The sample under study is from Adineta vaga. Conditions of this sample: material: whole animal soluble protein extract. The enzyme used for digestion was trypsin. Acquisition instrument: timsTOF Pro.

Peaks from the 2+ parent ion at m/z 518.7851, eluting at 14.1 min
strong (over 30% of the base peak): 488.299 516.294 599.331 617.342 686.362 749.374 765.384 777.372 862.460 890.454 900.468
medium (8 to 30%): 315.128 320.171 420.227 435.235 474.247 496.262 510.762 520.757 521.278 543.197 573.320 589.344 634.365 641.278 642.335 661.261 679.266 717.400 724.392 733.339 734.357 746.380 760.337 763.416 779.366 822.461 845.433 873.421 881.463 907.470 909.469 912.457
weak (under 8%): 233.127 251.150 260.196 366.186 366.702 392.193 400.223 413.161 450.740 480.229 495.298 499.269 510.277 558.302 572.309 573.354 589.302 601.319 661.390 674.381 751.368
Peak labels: y2 at 260.20; b2 at 320.17; y3 at 420.23; a4 at 488.30; b4-NH3 at 499.27; precursor-NH3++ at 510.28; b4 at 516.29; y4 at 521.28; a5 at 589.34; b5-H2O at 599.33; b5 at 617.34; y6 at 717.40; a6 at 749.37; b6-NH3 at 760.34; b6 at 777.37; y7-H2O at 862.46; b7-NH3 at 873.42; b7 at 890.45
Proposed sequence: RYPVTC[Carbamidomethyl]LK
Match probability: 0.98
Other candidates: none
Calculated monoisotopic mass: 1035.5535 Da
Precursor error: +2.0 ppm
Share of listed intensity explained: 53%
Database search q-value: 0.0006
Precursor neutral mass: 1035.556 Da
Residues the ladder does not order: R1-Y2, P3-V4